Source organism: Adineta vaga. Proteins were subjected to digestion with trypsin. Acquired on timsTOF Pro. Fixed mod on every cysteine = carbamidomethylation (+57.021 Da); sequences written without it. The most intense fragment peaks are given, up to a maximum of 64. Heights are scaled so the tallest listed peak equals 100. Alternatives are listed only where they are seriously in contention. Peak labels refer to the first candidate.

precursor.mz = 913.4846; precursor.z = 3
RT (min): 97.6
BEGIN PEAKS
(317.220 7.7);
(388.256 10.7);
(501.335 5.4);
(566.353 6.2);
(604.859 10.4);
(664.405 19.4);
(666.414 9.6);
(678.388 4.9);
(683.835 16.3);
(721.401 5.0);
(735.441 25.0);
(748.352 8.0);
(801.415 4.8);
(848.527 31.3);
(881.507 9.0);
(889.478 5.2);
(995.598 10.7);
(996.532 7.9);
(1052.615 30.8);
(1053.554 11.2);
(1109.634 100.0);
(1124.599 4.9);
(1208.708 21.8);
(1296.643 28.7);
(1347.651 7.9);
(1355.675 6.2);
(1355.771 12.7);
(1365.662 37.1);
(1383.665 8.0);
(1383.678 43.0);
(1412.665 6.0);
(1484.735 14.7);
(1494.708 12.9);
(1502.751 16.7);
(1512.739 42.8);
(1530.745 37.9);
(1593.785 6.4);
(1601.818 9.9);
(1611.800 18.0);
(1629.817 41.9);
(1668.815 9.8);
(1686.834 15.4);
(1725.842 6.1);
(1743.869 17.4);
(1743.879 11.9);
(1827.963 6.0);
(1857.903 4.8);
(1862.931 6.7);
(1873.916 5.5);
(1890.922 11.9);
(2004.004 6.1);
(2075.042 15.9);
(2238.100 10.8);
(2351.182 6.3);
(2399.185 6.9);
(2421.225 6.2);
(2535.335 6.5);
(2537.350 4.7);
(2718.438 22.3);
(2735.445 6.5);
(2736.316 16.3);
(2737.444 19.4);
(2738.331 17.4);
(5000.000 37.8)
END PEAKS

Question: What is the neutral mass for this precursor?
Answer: Take the m/z, subtract 1.00728, multiply what remains by 3, and you get 2737.432 Da.

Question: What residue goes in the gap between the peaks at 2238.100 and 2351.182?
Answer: They sit 113.082 apart, and that matches leucine or isoleucine (L/I) (residue mass 113.084).

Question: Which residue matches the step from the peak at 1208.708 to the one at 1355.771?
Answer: The spacing comes out at 147.063. That corresponds to phenylalanine (F), residue mass 147.068.

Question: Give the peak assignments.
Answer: y3 +LGK (317.22), y4 +A (388.26), y5 +L (501.34), y6 +Y (664.41), y7 +A (735.44), y8 +L (848.53), y9 +F (995.60), y10 +G (1052.62), y11 +G (1109.63), y12 +V (1208.71), y12²⁺ (604.86), y13 +F (1355.77), y13²⁺ (678.39), b6 (666.41), b9 +DTN (996.53), b10 +G (1053.55), b11 +A (1124.60), b13 +GD (1296.64), b14 +S (1383.68), b15 +F (1530.75), b16 +V (1629.82), b17 +G (1686.83), b18 +G (1743.87), b19 +F (1890.92), b20 +L (2004.00), b21 +A (2075.04), b22 +Y (2238.10), b23 +L (2351.18), b25 +AL (2535.34), b14-H2O (1365.66), b14-NH3²⁺ (683.84), b15-H2O (1512.74), b16-H2O (1611.80), b17-H2O (1668.82), b18-H2O (1725.84), b19-NH3 (1873.92), a14 (1355.68), a15 (1502.75), a16 (1601.82), a19 (1862.93)

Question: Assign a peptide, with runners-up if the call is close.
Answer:
1. KPLDIVDTNGAGDSFVGGFLAYLALGK: very strong, 99%

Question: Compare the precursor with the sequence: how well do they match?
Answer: That is an error of -0.3 ppm, since the calculated m/z is 913.4848.

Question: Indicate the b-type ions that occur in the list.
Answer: b6, b9, b10, b11, b13, b14, b15, b16, b17, b18, b19, b20, b21, b22, b23 and b25.

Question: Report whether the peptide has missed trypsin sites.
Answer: Missed sites: 0.